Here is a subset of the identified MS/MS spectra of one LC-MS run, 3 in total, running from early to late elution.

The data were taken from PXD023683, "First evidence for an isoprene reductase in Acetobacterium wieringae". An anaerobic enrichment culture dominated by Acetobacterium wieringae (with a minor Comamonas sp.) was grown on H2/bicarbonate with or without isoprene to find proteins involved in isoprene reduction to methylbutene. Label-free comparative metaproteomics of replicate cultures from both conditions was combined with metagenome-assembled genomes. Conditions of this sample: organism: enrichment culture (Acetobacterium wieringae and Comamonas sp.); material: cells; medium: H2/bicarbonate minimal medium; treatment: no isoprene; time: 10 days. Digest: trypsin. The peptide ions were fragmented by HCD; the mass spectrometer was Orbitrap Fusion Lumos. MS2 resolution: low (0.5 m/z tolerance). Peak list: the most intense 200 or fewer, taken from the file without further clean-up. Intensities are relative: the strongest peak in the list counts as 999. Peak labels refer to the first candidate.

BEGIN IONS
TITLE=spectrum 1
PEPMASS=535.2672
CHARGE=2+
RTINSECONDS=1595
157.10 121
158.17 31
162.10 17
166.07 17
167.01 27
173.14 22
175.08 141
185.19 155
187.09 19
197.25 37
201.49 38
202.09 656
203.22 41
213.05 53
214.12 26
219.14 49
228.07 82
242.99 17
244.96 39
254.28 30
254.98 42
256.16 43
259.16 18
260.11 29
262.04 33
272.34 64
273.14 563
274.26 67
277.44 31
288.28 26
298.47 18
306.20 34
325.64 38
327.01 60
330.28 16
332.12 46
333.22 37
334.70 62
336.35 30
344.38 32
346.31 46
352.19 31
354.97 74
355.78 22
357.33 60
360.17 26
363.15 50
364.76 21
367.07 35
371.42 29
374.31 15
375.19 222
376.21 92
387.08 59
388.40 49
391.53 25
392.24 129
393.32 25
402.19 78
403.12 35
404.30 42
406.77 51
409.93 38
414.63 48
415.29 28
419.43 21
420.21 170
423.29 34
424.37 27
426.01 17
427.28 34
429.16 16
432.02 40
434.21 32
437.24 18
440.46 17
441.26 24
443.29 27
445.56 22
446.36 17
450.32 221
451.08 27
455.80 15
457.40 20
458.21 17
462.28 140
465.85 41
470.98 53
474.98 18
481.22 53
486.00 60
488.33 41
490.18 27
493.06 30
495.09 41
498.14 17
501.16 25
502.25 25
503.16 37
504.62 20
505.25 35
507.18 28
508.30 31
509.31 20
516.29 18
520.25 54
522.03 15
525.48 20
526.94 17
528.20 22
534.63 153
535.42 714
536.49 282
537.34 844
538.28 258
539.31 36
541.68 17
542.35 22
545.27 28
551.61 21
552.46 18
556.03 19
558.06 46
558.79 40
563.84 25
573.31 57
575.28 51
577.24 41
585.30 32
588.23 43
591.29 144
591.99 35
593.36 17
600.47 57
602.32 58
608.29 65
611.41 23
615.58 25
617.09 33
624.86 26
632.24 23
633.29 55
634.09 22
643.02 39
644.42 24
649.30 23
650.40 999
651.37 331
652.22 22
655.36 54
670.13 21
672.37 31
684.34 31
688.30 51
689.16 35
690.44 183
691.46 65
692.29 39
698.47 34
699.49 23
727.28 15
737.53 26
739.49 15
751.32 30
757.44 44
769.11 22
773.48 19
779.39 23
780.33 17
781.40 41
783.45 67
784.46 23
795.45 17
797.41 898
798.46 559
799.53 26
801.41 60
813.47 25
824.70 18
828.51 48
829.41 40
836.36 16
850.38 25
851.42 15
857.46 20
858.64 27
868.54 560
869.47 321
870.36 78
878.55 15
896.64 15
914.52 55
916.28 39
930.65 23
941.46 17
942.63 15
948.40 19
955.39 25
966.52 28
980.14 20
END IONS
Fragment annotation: 175.08: y1 +R, 363.15: y3 +ST, 450.32: y4 +S, 537.34: y5 +S, 650.40: y6 +I, 797.41: y7 +F, 868.54: y8 +A, 202.09: b2 +SN, 273.14: b3 +A, 420.21: b4 +F, 157.10: y1-H2O, 779.39: y7-H2O, 185.19: b2-NH3, 256.16: b3-NH3, 402.19: b4-H2O, 602.32: b6-H2O, 690.44: b7-NH3, 392.24: a4, 538.28: y5+i, 651.37: y6+i, 691.46: b7-NH3+i, 798.46: y7+i, 869.47: y8+i
Matches:
- SNAFISSSTR	99%
Modifications: none | Elemental formula: C44H72N14O17 | Precursor mass error: -0.1 ppm

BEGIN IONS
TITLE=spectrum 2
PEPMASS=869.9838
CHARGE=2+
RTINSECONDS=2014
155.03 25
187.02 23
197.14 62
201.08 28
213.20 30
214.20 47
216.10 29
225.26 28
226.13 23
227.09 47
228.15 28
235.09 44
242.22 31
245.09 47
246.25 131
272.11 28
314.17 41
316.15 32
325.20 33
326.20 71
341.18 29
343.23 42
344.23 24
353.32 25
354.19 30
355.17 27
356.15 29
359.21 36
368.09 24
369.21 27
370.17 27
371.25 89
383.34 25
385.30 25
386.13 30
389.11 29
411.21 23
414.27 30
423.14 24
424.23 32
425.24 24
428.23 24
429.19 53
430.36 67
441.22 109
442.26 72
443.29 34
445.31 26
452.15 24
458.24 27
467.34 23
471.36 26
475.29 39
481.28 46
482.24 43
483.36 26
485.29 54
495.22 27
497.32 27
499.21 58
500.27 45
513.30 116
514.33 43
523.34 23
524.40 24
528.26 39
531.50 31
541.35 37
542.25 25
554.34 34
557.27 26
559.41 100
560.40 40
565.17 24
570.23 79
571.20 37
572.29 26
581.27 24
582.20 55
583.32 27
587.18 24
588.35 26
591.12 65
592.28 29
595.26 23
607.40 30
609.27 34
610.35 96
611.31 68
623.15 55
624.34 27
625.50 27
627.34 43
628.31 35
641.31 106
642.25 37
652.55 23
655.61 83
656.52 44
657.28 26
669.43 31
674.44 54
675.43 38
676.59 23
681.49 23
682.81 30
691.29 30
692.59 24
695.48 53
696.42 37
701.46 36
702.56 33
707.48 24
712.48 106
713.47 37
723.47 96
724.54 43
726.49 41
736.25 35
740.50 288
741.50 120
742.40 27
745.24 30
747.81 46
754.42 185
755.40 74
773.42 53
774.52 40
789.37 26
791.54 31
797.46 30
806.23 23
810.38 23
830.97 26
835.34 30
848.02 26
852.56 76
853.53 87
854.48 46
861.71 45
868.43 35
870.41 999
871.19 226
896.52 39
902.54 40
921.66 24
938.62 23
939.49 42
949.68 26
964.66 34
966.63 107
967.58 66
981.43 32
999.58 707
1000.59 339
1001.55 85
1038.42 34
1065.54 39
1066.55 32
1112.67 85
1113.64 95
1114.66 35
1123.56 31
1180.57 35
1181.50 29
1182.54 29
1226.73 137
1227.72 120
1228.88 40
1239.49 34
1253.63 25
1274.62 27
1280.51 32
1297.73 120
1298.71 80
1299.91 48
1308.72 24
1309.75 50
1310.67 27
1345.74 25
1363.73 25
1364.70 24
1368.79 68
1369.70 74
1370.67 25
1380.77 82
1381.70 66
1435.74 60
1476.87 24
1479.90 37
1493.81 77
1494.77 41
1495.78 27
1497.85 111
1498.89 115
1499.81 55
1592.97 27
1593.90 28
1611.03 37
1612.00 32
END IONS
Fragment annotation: 246.25: y2 +VK, 430.36: y4 +AL, 559.41: y5 +E, 674.44: y6 +D, 773.42: y7 +V, 902.54: y8 +E, 999.58: y9 +P, 1112.67: y10 +L, 1226.73: y11 +N, 1297.73: y12 +A, 1368.79: y13 +A, 1497.85: y14 +E, 242.22: b2 +KI, 371.25: b3 +E, 513.30: b5 +AA, 627.34: b6 +N, 740.50: b7 +L, 966.63: b9 +PE, 591.12: b11^2 +VD, 1309.75: b12 +E, 655.61: b12^2, 1380.77: b13 +A, 1493.81: b14 +L, 541.35: y5-H2O, 225.26: b2-NH3, 353.32: b3-H2O, 354.19: b3-NH3, 610.35: b6-NH3, 723.47: b7-NH3, 1363.73: b13-NH3, 712.48: a7, 514.33: b5+i, 560.40: y5+i, 724.54: b7-NH3+i, 741.50: b7+i, 967.58: b9+i, 1000.59: y9+i, 1227.72: y11+i, 1298.71: y12+i, 1310.67: b12+i, 1364.70: b13-NH3+i, 1381.70: b13+i, 1494.77: b14+i, 1498.89: y14+i
Matches:
- KIEAANLPEVDEALVK	99%
Modifications: none | Elemental formula: C77H131N19O26 | Precursor mass error: +1.0 ppm

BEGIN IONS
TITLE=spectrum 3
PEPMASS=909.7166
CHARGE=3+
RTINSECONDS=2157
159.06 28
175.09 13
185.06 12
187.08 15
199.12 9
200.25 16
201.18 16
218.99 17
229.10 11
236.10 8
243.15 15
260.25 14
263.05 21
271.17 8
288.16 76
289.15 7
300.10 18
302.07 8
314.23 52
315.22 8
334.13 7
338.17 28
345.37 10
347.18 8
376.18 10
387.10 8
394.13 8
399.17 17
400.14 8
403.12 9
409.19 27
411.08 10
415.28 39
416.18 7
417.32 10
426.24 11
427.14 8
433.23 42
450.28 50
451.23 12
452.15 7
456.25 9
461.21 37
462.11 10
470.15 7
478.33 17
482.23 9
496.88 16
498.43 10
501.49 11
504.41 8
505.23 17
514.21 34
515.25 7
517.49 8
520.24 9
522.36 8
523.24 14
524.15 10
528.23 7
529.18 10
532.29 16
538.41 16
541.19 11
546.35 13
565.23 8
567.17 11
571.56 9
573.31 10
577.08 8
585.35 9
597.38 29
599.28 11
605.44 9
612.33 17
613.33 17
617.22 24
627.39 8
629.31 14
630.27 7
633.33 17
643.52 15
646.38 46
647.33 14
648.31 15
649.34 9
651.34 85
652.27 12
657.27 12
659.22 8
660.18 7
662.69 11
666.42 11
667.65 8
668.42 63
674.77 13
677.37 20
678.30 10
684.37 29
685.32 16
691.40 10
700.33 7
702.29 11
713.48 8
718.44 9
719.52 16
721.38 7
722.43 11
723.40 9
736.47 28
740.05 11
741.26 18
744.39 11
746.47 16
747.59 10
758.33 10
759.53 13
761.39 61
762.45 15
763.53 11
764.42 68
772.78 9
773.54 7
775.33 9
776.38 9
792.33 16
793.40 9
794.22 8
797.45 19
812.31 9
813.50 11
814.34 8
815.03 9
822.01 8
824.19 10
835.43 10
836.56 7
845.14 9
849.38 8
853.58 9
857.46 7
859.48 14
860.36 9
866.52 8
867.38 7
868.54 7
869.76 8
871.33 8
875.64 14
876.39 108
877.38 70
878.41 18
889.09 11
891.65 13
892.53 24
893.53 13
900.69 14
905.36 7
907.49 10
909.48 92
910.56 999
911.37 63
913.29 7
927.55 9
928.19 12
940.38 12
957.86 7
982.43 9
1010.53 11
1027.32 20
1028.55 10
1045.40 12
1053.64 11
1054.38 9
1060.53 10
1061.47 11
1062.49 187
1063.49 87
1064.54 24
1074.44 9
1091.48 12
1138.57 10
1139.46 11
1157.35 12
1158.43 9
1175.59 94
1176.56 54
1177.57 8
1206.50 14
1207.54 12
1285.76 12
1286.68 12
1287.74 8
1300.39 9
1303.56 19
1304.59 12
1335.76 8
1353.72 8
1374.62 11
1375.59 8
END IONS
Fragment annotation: 175.09: y1 +R, 288.16: y2 +I, 532.29: y4 +ED, 646.38: y5 +N, 761.39: y6 +D, 876.39: y7 +D, 1062.49: y8 +W, 1175.59: y9 +L, 1303.56: y10 +Q, 1374.62: y11 +A, 187.08: b2 +AD, 300.10: b3 +L, 415.28: b4 +D, 684.37: b7 +PTA, 813.50: b8 +E, 1091.48: b10 +DY, 1206.50: b11 +D, 677.37: b12^2 +M(+15.99), 514.21: y4-H2O, 668.42: b12-H2O^2, 159.06: immonium W, 416.18: b4+i, 515.25: y4-H2O+i, 647.33: y5+i, 685.32: b7+i, 762.45: y6+i, 877.38: y7+i, 1063.49: y8+i, 1176.56: y9+i, 1207.54: b11+i, 1304.59: y10+i, 1375.59: y11+i
Matches:
- ADLDPTAEDYDM(+15.99)AQLWDDNEDIR	99%
Modifications: oxidation on M12 | Elemental formula: C114H167N29O47S | Precursor mass error: -0.4 ppm